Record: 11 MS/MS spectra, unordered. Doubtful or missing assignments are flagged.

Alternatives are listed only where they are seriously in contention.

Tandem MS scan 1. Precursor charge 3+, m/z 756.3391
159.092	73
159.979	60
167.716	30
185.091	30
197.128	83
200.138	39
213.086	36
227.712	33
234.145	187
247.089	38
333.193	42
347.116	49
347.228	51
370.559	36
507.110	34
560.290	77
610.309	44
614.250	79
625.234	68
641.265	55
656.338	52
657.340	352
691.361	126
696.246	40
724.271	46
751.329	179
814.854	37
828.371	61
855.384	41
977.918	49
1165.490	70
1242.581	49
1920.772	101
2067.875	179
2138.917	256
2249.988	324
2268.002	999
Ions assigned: b2 (200.138), y2 (234.145), y3 (347.228), b11++ (614.250), y6 (691.361), y7 (828.371), y15++ (855.384), y11 (1242.581), b17 (1920.772), y18 (2067.875), y19 (2138.917)
Match: KANDESNEHSDVIDSQELSK with a sodium ion in place of a proton (+21.982 Da); the site is not settled (toss-up, 40%)

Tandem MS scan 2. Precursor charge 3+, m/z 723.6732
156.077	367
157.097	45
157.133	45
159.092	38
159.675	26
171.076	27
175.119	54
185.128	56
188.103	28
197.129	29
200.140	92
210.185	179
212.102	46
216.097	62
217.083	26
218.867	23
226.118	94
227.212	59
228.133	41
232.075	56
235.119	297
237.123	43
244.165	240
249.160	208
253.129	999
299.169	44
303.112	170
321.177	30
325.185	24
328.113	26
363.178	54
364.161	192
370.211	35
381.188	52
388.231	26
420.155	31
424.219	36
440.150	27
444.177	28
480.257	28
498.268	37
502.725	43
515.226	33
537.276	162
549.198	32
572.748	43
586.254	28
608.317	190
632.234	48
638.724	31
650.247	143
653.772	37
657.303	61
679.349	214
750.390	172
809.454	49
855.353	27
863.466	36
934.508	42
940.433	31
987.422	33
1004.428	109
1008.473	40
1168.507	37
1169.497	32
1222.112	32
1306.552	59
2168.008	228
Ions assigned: y1 (156.077), int. GV (157.097), int. AL-CO (157.133), int. AL (185.128), a2 (188.103), int. VQ-CO (200.140), b2 (216.097), int. QP (226.118), int. VQ (228.133), int. C[Carbamidomethyl]A (232.075), y2-H2O (235.119), y2 (253.129), int. AAGV (299.169), int. C[Carbamidomethyl]AA (303.112), int. VQP (325.185), y3-H2O (363.178), y3-NH3 (364.161), y3 (381.188), b4 (420.155), y4 (480.257), int. PTGVC[Carbamidomethyl] (515.226), y5 (537.276), b5 (549.198), y6 (608.317), b6-H2O (632.234), b6 (650.247), y7 (679.349), y8 (750.390), y9 (863.466), y10 (934.508), y19-NH3++ (940.433), b10-NH3 (987.422), b10 (1004.428), b13 (1306.552)
Match: NTGM[Oxidation]ETPTGVC[Carbamidomethyl]AALAAAGVQPH (near certain, 99%)
Matched intensity: 68%; Cleavages seen: 15 of 21; Protein's organism: Homo sapiens

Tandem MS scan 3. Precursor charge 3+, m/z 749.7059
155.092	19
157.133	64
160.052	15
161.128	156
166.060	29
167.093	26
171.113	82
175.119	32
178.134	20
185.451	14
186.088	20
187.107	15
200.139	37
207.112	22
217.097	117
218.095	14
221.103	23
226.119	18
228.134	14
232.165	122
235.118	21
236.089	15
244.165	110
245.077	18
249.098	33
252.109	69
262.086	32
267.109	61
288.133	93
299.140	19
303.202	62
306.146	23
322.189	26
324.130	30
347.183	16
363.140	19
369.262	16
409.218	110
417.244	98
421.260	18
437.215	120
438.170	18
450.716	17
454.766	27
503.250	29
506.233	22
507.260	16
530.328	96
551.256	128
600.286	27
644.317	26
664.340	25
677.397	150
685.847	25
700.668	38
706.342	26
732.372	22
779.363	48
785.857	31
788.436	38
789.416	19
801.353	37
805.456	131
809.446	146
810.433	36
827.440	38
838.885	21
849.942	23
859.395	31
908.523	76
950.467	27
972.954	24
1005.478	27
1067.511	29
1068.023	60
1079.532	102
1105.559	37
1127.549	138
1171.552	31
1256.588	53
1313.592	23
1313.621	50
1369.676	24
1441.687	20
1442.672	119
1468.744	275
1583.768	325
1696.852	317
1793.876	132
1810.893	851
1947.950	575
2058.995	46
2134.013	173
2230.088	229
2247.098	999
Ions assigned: none
Match: no peptide assigned

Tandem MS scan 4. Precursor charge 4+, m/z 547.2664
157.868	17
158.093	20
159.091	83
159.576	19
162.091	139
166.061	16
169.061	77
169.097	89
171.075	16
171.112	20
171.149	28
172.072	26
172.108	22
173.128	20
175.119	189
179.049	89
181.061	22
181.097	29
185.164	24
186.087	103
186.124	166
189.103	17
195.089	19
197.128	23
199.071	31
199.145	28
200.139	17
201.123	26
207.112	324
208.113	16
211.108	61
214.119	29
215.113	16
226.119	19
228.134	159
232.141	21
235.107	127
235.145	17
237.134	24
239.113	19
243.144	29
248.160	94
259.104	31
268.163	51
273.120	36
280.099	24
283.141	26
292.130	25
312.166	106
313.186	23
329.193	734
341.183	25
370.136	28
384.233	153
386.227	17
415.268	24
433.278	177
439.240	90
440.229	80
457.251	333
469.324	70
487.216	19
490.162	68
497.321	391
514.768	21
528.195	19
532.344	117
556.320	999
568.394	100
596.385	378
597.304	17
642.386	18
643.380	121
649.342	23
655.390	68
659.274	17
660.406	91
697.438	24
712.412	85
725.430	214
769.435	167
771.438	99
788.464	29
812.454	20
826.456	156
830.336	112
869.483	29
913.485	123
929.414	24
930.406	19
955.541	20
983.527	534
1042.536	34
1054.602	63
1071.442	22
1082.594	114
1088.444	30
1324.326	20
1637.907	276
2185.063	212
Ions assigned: a2 (207.112), a2 M+1 (208.113), b2 (235.107), y2 (248.160), b3 (292.130), y6-NH3++ (386.227), y3-H2O (415.268), y3 (433.278), y4 (532.344), y5-H2O (642.386), y5-NH3 (643.380), y5 (660.406), y6-NH3 (771.438), y6 (788.464), b10-NH3 (1071.442), b10 (1088.444)
Match: FSGQLNSHGC[Carbamidomethyl]FYQQVK[Carbamidomethyl]TK (toss-up, 40%)

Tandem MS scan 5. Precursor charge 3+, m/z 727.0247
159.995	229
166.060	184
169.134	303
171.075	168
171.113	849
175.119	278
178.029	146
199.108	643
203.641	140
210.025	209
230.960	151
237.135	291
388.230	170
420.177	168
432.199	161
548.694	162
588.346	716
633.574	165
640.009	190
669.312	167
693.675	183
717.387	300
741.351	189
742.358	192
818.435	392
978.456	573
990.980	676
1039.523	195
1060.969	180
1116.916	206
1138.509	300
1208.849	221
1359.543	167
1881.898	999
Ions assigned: a2 (171.113), y1 (175.119), b2 (199.108), y3 (388.230), y5 (588.346), y6 (717.387), y7 (818.435), y8 (978.456), y16++ (990.980), y9 (1138.509), y15 (1881.898)
Match: TPVSDRVTK[Carbamidomethyl]C[Carbamidomethyl]C[Carbamidomethyl]TESLVNR (toss-up, 50%) or TPVSD[Carbamidomethyl]RVTKC[Carbamidomethyl]C[Carbamidomethyl]TESLVNR (long shot, 20%)
Positional isomers that this scan does not fully resolve.

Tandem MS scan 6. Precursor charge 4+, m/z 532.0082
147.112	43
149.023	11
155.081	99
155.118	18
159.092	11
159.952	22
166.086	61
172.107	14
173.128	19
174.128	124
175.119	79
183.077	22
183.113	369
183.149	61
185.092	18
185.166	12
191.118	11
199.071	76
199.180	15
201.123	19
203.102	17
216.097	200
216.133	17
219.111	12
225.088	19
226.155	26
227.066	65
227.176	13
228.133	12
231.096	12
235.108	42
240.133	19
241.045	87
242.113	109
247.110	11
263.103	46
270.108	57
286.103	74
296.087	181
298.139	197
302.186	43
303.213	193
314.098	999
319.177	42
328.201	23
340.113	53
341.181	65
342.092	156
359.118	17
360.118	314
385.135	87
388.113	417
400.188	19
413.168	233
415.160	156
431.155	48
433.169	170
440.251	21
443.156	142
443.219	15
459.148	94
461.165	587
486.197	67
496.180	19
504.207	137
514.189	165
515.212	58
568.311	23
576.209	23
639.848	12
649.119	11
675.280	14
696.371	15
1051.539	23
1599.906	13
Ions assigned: imm. W (159.092), y1 (175.119), a2 (203.102), b2 (231.096), y2 (303.213), y6++ (440.251), b5 (576.209), b6 (675.280), y8 (1051.539)
Match: TENC[Carbamidomethyl]AVLSGAAN[Deamidated]GKWFDKR (toss-up, 40%)

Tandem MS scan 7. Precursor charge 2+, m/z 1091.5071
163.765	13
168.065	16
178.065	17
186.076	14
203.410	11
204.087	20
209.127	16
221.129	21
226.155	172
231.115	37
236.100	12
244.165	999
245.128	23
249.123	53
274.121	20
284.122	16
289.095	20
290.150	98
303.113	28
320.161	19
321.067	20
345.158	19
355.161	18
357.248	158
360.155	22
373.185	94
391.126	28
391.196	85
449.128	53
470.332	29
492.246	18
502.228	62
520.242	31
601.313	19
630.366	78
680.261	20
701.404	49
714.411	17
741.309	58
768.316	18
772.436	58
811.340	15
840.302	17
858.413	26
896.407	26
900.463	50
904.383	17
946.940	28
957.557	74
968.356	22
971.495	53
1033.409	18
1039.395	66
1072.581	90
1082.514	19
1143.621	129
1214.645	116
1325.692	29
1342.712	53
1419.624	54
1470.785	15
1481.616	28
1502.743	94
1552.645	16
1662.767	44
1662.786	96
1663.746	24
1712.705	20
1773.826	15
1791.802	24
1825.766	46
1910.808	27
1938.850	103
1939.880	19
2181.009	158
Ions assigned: int. FT-CO (221.129), y2-H2O (226.155), y2 (244.165), int. FT (249.123), int. C[Carbamidomethyl]L (274.121), int. C[Carbamidomethyl]Q (289.095), b3 (290.150), int. AAC[Carbamidomethyl] (303.113), int. AFT (320.161), int. C[Carbamidomethyl]C[Carbamidomethyl] (321.067), int. AC[Carbamidomethyl]L (345.158), y3 (357.248), b4-H2O (373.185), int. TEC[Carbamidomethyl] (391.126), b4 (391.196), int. C[Carbamidomethyl]C[Carbamidomethyl]Q (449.128), y4 (470.332), a5 (492.246), b5-H2O (502.228), b5 (520.242), y5 (630.366), b6 (680.261), y6 (701.404), b13++ (741.309), b14-NH3++ (768.316), y7 (772.436), b7 (840.302), y15++ (896.407), b16-H2O++ (904.383), y16++ (946.940), y8 (957.557), b8 (968.356), b9 (1039.395), y9 (1072.581), precursor-H2O++ (1082.514), y10 (1143.621), y11 (1214.645), y12-NH3 (1325.692), y12 (1342.712), b13 (1481.616), y13 (1502.743), b14 (1552.645), y14 (1662.767), b15 (1712.705), y15-H2O (1773.826), y15 (1791.802), b16 (1825.766), b17 (1938.850)
Match: AAFTEC[Carbamidomethyl]C[Carbamidomethyl]QAADK[Carbamidomethyl]AAC[Carbamidomethyl]LLPK (very likely, 90%)
Matched intensity: 80%; Cleavages seen: 15 of 18; Protein's organism: Homo sapiens

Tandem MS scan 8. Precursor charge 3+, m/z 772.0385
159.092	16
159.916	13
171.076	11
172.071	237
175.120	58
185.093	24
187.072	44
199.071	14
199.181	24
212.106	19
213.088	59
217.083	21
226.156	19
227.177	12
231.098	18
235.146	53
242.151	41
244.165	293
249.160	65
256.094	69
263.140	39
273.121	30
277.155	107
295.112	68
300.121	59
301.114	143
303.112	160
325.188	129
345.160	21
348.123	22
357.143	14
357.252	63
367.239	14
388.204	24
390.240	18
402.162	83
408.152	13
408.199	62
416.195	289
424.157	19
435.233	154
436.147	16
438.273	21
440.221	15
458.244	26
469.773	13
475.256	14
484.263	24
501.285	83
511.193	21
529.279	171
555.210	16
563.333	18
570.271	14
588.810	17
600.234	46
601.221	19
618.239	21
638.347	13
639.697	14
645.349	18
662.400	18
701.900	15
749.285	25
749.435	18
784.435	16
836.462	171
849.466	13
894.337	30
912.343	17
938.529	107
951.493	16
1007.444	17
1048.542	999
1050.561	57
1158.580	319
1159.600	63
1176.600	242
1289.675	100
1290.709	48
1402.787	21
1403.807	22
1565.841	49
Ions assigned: b2 (172.071), y1 (175.120), int. PD-CO (185.093), int. GE (187.072), int. SE-H2O (199.071), int. LI-CO (199.181), int. PD (213.088), int. SE (217.083), int. KP (226.156), int. LI (227.177), int. ET (231.098), int. IQ (242.151), int. YL-CO (249.160), a3 (273.121), int. YL (277.155), int. MY (295.112), int. PDS (300.121), b3 (301.114), int. SEM (348.123), int. YLI (390.240), b4 (402.162), int. MYL (408.199), int. EMY (424.157), y3 (435.233), y4 (563.333), y10++ (588.810), b6-H2O (600.234), b6 (618.239), y11++ (645.349), y5 (662.400), y12++ (701.900), b7 (749.285), y6 (749.435), y7 (836.462), b8-H2O (894.337), b8 (912.343), y8 (951.493), y9 (1048.542), y10-H2O (1158.580), y10 (1176.600), y11 (1289.675), y12 (1402.787), y13 (1565.841)
Match: [Carbamidomethyl]-GGETSEMYLIQPDSSVKPYR (likely, 70%)

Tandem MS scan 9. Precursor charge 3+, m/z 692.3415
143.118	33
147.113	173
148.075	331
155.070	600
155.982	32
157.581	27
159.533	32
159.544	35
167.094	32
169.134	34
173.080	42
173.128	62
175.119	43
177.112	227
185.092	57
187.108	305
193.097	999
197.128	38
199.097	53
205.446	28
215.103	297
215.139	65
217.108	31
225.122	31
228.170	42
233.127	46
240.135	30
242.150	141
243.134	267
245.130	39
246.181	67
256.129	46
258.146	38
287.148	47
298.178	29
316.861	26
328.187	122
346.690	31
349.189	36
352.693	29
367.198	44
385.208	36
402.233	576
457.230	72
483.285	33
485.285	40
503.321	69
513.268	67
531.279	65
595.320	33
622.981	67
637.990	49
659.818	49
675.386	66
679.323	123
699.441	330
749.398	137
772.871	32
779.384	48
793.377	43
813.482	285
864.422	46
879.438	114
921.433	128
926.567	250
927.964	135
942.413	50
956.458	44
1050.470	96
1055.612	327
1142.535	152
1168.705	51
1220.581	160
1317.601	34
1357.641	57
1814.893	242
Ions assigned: none
Match: not identified

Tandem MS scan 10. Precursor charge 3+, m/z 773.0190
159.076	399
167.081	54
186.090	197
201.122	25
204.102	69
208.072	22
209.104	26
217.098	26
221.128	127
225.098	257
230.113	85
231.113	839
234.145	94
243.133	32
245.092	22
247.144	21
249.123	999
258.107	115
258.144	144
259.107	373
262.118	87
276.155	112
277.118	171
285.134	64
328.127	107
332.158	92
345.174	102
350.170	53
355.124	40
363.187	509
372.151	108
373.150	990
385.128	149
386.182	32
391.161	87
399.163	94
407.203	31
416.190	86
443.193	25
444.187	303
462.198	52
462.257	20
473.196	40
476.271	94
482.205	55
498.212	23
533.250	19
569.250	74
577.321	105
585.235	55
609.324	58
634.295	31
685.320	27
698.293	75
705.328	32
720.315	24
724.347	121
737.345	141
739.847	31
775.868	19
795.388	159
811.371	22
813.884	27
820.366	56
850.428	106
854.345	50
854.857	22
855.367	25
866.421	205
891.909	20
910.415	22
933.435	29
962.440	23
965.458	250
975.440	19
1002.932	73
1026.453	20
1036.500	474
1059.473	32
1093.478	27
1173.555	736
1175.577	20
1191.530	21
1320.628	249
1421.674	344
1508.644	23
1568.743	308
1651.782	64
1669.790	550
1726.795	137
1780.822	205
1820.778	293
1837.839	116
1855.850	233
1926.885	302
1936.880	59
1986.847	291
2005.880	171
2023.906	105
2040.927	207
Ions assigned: int. LS (201.122), int. HA (209.104), int. AE[Carbamidomethyl]-CO (230.113), a2 (249.123), int. AE[Carbamidomethyl] (258.107), y2-H2O (258.144), b2-H2O (259.107), int. FN (262.118), y2 (276.155), b2 (277.118), int. FH (285.134), int. TFT-H2O (332.158), y3-H2O (345.174), int. TFT (350.170), y3 (363.187), int. NAE[Carbamidomethyl] (372.151), b3-H2O (373.150), int. TFH (386.182), b3 (391.161), b4-H2O (444.187), b4 (462.198), int. NAE[Carbamidomethyl]T (473.196), y4 (476.271), int. FTFH (533.250), y5 (577.321), y6 (737.345), y13-H2O++ (775.868), y7 (850.428), y8 (965.458), y9 (1036.500), y10 (1173.555), y11 (1320.628), y12 (1421.674), y13 (1568.743), y14-H2O (1651.782), y14 (1669.790), y15-H2O (1837.839), y15 (1855.850), y16 (1926.885), y17 (2040.927)
Match: EFNAE[Carbamidomethyl]TFTFHADIC[Carbamidomethyl]TLSEK (likely, 75%)

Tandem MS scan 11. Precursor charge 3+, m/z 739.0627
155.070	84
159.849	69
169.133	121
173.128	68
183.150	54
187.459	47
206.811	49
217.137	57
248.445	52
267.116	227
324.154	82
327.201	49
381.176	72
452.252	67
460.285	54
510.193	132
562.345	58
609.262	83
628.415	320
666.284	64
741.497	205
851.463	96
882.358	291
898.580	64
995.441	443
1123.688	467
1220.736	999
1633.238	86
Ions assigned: int. PPE (324.154), int. GVLG (327.201), int. PPEG (381.176), b5 (510.193), y11++ (562.345), b6 (609.262), y6 (628.415), b7 (666.284), y7 (741.497), b9 (882.358), b10 (995.441), y11 (1123.688), y12 (1220.736)
Match: AADHDVGSELPPEGVLGALLRV (very likely, 90%)
Matched intensity: 73%; Cleavages seen: 8 of 21; Protein's organism: Homo sapiens

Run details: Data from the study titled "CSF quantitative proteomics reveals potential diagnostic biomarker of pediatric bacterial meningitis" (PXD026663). The sample material stems from Homo sapiens. Label-free proteomics of cerebrospinal fluid from children with bacterial meningitis, viral meningitis and non-infected hospital controls. The aim is to find proteins that distinguish bacterial meningitis from the other groups as diagnostic biomarkers. Proteolysis: trypsin. Instrument for these spectra: Q Exactive. Charge deconvolution was applied to those fragments whose charge was readable.